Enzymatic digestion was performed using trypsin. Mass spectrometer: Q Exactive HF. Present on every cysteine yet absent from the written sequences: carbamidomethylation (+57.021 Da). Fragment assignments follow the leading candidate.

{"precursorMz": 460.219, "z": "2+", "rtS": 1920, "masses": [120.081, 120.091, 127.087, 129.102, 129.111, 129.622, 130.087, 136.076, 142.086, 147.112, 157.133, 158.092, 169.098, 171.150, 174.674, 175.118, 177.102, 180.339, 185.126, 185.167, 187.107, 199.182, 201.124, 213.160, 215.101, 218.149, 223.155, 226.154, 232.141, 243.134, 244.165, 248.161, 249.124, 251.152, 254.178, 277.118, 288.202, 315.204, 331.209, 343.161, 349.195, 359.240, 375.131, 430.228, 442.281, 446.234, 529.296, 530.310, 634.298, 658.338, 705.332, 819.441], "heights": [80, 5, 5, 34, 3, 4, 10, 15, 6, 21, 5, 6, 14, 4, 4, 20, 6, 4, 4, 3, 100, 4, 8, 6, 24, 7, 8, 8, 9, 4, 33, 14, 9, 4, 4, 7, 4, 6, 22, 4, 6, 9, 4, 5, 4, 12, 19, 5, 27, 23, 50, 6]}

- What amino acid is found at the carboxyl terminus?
  Arginine, written R.

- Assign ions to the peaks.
  158.092 → y1-NH3
175.118 → y1
187.107 → a2
215.101 → b2
232.141 → y2
331.209 → y3
343.161 → b4
375.131 → internal AGMD
446.234 → y4
634.298 → y6
705.332 → y7

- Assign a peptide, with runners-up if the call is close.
  DVAGMDVGR (99%)

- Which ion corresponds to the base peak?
  The ion a2 accounts for m/z 187.107: the first 2 residues (DV), charge 1+, minus CO.

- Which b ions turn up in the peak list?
  b2 and b4.

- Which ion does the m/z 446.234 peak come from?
  Identity of m/z 446.234: y4 - the last 4 residues (DVGR), charge 1+.

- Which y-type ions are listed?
  y1, y2, y3, y4, y6 and y7.